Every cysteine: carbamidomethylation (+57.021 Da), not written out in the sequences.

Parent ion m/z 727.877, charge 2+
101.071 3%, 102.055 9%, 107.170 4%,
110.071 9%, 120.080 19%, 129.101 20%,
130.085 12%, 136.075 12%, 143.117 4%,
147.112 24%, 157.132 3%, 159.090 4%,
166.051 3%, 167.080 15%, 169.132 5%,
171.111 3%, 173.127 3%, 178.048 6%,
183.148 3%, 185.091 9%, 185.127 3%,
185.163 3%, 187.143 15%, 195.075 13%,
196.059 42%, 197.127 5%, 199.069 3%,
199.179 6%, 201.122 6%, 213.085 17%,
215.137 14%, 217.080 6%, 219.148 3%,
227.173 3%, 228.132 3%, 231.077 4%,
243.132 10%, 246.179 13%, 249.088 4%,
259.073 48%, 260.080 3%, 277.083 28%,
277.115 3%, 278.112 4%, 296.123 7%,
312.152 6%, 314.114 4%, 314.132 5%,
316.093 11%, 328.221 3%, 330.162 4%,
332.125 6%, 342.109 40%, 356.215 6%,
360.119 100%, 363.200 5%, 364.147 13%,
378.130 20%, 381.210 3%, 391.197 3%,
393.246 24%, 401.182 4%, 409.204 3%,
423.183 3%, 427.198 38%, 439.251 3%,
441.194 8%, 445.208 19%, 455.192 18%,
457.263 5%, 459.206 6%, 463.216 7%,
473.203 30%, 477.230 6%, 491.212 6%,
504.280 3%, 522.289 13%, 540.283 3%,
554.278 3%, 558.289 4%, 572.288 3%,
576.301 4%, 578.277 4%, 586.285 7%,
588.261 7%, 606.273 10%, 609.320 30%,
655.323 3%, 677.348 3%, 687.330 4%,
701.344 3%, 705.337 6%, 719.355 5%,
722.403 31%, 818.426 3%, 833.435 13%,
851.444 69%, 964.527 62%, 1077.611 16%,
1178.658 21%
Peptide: EM[+15.9949]TLIELSEFVK
Conf.: confident, 99%
Theoretical neutral mass: 1453.7374 Da | Bond coverage: 10 of 11 | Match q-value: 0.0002 | Neutral mass: 1453.739 Da | Residues whose order the peaks leave open: E1-M2
Identified fragments: b3-H2O at 360.119; y7 at 851.444; y8 at 964.527; b2-H2O at 259.073; y6 at 722.403; y5 at 609.320; b4-H2O at 473.203; b2 at 277.083; y3 at 393.246; y1 at 147.112; y10 at 1178.658; b3 at 378.130; y1-H2O at 129.101; imm. F at 120.080; b2-CH4SO at 213.085; y9 at 1077.611; TL-CO internal at 187.143; TL internal at 215.137; SEF internal at 364.147; y7-H2O at 833.435; y4 at 522.289; y2 at 246.179; y1-NH3 at 130.085; IE internal at 243.132; a1 at 102.055; a4 at 463.216; b5-H2O at 586.285; b4 at 491.212; SE internal at 217.080; LIE internal at 356.215; LS internal at 201.122; LI-CO internal at 199.179; ELS-H2O internal at 312.152; ELSE internal at 459.206; LSEF internal at 477.230; TL-H2O internal at 197.127; b3-CH4SO at 314.132; parent-NH3^2+ at 719.355; TLIE internal at 457.263; ELS internal at 330.162; a2 at 249.088; LI internal at 227.173; EF internal at 277.115; y4-H2O at 504.280; SE-H2O internal at 199.069; LS-CO internal at 173.127; TLI internal at 328.221

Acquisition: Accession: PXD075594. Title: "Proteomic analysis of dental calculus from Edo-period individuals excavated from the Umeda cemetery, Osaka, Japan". Palaeoproteomic analysis of dental calculus from premodern commoners buried in an urban cemetery, used to identify dietary proteins and assess the accessibility of food items. Calculus from each individual was extracted separately, and EDTA and pellet fractions were analysed by LC-MS/MS alongside bone collagen stable isotope analysis. Conditions of this sample: organism: Homo sapiens; material: dental calculus (archaeological). The enzyme used for digestion was trypsin. Fragmentation was carried out by HCD, with Q Exactive Plus as the instrument.